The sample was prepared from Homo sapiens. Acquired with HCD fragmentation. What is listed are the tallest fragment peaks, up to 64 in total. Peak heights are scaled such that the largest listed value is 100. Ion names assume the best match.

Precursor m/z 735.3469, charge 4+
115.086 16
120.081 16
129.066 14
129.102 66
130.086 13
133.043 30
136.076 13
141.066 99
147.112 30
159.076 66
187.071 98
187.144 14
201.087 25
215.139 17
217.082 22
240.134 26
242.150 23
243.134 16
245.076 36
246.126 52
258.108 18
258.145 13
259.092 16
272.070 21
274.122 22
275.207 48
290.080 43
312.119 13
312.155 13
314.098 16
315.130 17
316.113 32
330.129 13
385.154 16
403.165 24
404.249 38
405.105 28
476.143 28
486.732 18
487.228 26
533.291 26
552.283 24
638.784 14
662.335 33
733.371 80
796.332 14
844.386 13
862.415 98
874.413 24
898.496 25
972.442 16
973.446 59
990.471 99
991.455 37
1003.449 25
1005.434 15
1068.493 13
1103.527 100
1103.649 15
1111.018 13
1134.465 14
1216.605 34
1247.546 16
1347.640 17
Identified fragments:
m/z 147.112: y1 +K
m/z 275.207: y2 +K
m/z 404.249: y3 +E
m/z 533.291: y4 +E
m/z 662.335: y5 +E
m/z 733.371: y6 +A
m/z 862.415: y7 +E
m/z 990.471: y8 +Q
m/z 552.283: y9++ +L
m/z 187.071: b2 +AD
m/z 316.113: b3 +E
m/z 476.143: b4 +C(cam)
m/z 129.102: y1-H2O
m/z 130.086: y1-NH3
m/z 258.145: y4-H2O++
m/z 973.446: y8-NH3
m/z 486.732: y8-H2O++
m/z 487.228: y8-NH3++
m/z 159.076: a2
m/z 187.144: int TL-CO
m/z 201.087: int AE
m/z 215.139: int TL
m/z 217.082: int ES
m/z 242.150: int LQ
m/z 243.134: int IE
m/z 245.076: int DE
m/z 246.126: int C(cam)I-CO
m/z 258.108: int QE
m/z 259.092: int EE
m/z 272.070: int EC(cam)-H2O
m/z 274.122: int C(cam)I
m/z 290.080: int EC(cam)
m/z 312.119: int EAE-H2O
m/z 330.129: int EAE
m/z 385.154: int EC(cam)I-H2O
m/z 403.165: int EC(cam)I
m/z 405.105: int DEC(cam)
m/z 133.043: Imm-C(cam)
Interpretation: ADEC(cam)IESEDKTLAEMLLQEAEEEKK
Estimated confidence: 0.99
Elemental formula: C121H200N30O50S2 | Theoretical neutral mass: 2937.3471 Da | Matched intensity: 68% | Protein: Olfactomedin-like protein 1 (OLFML1, Q6UWY5) | Position in protein: 108-132 | Measured neutral mass: 2937.358 Da